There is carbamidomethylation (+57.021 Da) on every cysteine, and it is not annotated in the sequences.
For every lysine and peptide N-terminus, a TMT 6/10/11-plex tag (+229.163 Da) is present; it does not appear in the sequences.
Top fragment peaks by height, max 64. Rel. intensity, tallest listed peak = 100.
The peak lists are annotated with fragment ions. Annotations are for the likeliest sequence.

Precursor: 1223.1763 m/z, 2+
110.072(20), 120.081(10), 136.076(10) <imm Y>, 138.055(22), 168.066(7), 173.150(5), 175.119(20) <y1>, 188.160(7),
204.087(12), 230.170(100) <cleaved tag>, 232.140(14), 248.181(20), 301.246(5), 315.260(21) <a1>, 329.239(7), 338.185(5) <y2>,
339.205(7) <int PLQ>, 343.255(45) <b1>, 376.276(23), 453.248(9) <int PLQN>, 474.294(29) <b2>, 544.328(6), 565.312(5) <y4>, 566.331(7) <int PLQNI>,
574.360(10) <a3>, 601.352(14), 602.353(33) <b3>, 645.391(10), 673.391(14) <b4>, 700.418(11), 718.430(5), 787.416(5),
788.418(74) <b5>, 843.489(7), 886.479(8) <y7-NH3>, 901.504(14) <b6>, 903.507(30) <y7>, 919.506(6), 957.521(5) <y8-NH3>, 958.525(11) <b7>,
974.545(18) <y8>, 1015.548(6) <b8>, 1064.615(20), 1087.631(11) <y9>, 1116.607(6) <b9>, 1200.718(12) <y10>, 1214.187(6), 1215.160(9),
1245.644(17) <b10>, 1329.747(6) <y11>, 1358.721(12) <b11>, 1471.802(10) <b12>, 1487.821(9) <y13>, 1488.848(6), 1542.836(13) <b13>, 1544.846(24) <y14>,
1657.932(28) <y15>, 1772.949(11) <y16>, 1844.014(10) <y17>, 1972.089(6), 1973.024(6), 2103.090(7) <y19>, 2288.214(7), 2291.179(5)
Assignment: LMQADLGGTEILAPLQNIYR
Conf.: 99%
Modifications: only the fixed ones
Elemental formula: C106[13C]4H182N27[15N]O32S
Precursor mass error: +3.3 ppm
Intensity explained: 70%
Bonds covered: 16 of 19
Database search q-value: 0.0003
Protein match: von Willebrand factor A domain-containing protein 5A (VWA5A, O00534)
Position in protein: 359-378
Order not shown by the fragments: P14-Q16, N17-I18

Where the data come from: Taxon: Homo sapiens. Protease for the digest: trypsin. Precursors were fragmented using HCD; instrument: Q Exactive.